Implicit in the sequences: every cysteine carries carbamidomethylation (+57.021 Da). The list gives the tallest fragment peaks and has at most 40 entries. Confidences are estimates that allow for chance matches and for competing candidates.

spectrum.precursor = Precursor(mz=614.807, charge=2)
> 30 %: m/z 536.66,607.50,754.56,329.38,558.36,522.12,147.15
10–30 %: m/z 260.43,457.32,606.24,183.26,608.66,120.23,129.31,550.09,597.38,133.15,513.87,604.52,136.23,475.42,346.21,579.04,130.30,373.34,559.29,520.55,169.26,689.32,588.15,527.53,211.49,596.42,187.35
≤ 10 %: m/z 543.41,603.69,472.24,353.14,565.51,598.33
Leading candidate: EGCQFSFLLK 99%
Molecular formula: C56H85N13O16S; Calculated monoisotopic mass: 1227.5958 Da; Intensity explained: 46%; Neutral mass: 1227.599 Da; Order not fixed by the main ion series: E1-G2, C3-Q4
Assignments:
mz,ion
147.15,y1+
260.43,y2+
373.34,y3+
520.55,y4+
607.50,y5+
754.56,y6+
522.12,y8++
187.35,b2+
475.42,b4+
169.26,b2-H2O+
329.38,b3-H2O+
457.32,b4-H2O+
606.24,parent-H2O++
120.23,F immonium
608.66,y5+ M+1

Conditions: Species in the dataset: Homo sapiens and Mus musculus. The sample: genotype: Abca4-/-Rdh8-/- double knockout; material: retina. enzyme=trypsin. Acquired on Orbitrap Fusion Lumos with HCD. MS2 resolution: low (0.5 m/z tolerance).